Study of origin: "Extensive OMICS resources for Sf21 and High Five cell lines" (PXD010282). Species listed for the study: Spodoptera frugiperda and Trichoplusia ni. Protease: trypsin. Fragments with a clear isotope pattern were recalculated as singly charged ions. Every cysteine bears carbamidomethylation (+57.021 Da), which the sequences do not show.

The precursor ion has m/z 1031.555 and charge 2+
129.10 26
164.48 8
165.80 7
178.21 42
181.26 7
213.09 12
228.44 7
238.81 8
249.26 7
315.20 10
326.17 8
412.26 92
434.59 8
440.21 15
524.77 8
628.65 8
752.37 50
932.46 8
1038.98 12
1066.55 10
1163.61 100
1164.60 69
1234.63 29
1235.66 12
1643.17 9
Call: FKPDLNLAPPIEWEPPAK
Assignment confidence: weak, 45%
Alternative assignments: FKPDLNLAPPLEWEPPAK (weak, 45%)
Mass alone cannot separate the I and L versions.
Assigned peaks (first sequence): 129.10: y1-H2O, 213.09: internal-PD, 315.20: y3, 326.17: internal-PDL, 412.26: y4, 440.21: internal-PDLN, 524.77: y9-H2O^2, 1066.55: y9, 1163.61: y10, 1234.63: y11